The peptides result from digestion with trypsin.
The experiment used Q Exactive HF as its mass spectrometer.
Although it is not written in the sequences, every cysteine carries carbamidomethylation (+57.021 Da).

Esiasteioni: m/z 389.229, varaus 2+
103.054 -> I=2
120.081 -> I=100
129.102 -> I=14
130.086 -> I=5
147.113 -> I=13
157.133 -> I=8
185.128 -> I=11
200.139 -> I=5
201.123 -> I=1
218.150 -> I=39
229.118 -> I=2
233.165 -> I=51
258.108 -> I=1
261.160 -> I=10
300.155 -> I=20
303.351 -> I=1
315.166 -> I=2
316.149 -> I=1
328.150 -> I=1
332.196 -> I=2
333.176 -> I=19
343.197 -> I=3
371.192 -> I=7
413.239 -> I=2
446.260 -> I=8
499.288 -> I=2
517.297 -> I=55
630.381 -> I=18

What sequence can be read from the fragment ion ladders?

Precursor m/z 389.229, charge 2+, neutral mass 776.443 Da.

The y-ion series, read from the C-terminus, with a start of 19.018 (water plus a proton):
y1 147.113: +128.095 = K
y2 218.150: +71.037 = A
y3 333.176: +115.026 = D
y4 446.260: +113.084 = L/I
y5 517.297: +71.037 = A
y6 630.381: +113.084 = L/I
MH+ minus the last y ion: 147.07 = F

b ions: N-terminus first, starting mass one proton (1.007):
b2 261.160: +260.153 = maybe F + L/I; order not shown
b3 332.196: +71.036 = A

Result: FLALDAK, 776.443 Da (calculated). Telling L from I takes more than these masses.

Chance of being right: 99%
Peak annotations: 120.081: immonium F; 129.102: y1-H2O; 130.086: y1-NH3; 147.113: y1; 157.133: internal-LA-CO; 185.128: internal-LA; 200.139: y2-H2O; 201.123: y2-NH3; 218.150: y2; 229.118: internal-LD; 233.165: a2; 261.160: b2; 300.155: internal-ALD; 315.166: y3-H2O; 316.149: y3-NH3; 332.196: b3; 333.176: y3; 371.192: internal-ALDA; 413.239: internal-LALD; 446.260: y4; 499.288: y5-H2O; 517.297: y5; 630.381: y6